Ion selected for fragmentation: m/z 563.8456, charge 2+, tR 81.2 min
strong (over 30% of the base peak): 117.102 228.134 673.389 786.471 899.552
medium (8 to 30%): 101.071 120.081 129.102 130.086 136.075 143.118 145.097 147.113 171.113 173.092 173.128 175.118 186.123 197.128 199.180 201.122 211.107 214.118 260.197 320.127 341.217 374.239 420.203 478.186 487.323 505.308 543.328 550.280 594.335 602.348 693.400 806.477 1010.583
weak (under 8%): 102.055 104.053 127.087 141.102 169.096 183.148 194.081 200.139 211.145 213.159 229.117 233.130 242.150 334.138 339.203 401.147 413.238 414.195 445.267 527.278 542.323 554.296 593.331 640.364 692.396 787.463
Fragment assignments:
101.071  imm(Q)
129.102  y1-H2O
130.086  y1-NH3
147.113  y1
200.139  a2
201.122  internal DI-CO
211.107  b2-NH3
228.134  b2
229.117  internal DI
242.150  internal QL
260.197  y2
341.217  b3
374.239  y3
413.238  internal LLAD
414.195  internal ADIN
487.323  y4
505.308  y9-H2O++
602.348  y5
640.364  b6
673.389  y6
786.471  y7
899.552  y8
1010.583  y9-NH3
Shortlist:
  VQLLADINLK | very high, 99%
Modifications: none
Elemental formula: C51H91N13O15
Theoretical neutral mass: 1125.6758 Da
Error: +0.8 ppm
Share of listed intensity explained: 54%
Measured neutral mass: 1125.677 Da
Order not fixed by the main ion series: V1-Q2

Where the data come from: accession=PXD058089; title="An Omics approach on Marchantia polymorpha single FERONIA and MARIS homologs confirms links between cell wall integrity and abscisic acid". Sample organism: Marchantia polymorpha. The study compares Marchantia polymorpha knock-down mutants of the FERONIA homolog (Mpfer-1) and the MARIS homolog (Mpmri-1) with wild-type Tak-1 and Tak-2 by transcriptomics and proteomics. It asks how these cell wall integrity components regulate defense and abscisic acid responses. Experimental condition: run type: fraction series; material: thallus with rhizoids; pooled conditions: Tak-1, Tak-2, Mpfer-1, Mpmri-1; extract: strong cation exchange fractionation; fraction: SCX fraction 6. Proteins were digested with trypsin. Fragmentation: HCD; instrument: Q Exactive Plus.